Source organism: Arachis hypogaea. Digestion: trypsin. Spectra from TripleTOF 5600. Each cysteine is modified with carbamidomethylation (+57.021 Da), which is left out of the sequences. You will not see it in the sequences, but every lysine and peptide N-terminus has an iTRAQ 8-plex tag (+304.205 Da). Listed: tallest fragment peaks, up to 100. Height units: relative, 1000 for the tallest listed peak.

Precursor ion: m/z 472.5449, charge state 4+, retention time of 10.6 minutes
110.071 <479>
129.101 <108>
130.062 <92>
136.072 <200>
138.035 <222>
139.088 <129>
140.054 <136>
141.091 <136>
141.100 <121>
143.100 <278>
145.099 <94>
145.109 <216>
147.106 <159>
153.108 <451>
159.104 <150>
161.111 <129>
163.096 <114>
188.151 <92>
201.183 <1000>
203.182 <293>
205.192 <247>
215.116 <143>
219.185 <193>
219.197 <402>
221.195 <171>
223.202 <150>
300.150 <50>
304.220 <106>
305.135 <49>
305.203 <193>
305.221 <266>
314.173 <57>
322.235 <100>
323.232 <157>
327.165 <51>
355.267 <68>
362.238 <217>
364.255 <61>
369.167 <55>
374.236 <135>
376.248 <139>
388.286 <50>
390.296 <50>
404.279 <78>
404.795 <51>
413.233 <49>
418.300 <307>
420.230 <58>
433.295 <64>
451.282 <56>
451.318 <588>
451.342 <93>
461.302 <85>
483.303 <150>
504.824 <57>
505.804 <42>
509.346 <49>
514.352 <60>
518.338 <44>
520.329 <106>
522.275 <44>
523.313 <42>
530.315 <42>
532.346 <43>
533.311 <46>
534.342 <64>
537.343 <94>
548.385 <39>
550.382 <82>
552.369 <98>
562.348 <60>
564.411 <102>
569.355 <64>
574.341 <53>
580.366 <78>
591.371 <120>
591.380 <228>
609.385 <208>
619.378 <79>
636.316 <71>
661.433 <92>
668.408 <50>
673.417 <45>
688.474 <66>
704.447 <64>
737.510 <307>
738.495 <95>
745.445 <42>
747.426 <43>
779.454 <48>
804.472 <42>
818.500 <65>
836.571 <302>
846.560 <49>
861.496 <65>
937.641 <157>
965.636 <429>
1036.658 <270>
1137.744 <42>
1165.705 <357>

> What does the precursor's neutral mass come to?
The value is 1886.150 Da, the product of (m/z − 1.00728) and 4.

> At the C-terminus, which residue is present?
Lysine [K].

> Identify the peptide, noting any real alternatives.
KVQ[Deamidated]AEVATK (confidence 98%)

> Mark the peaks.
451.318 y1 | 552.369 y2 | 737.510 b1 | 836.571 b2 | 965.636 b3 | 1036.658 b4 | 1165.705 b5 | 668.408 b7++ | 574.341 b5-H2O++ | 937.641 a3

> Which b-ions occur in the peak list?
b1, b2, b3, b4, b5 and b7.

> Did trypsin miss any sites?
No cut occurred after K1, so the count is 1.

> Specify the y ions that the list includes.
y1 and y2.

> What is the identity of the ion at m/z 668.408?
The signal at m/z 668.408 corresponds to b7++, namely the first 7 residues (KVQAEVA), charge 2+.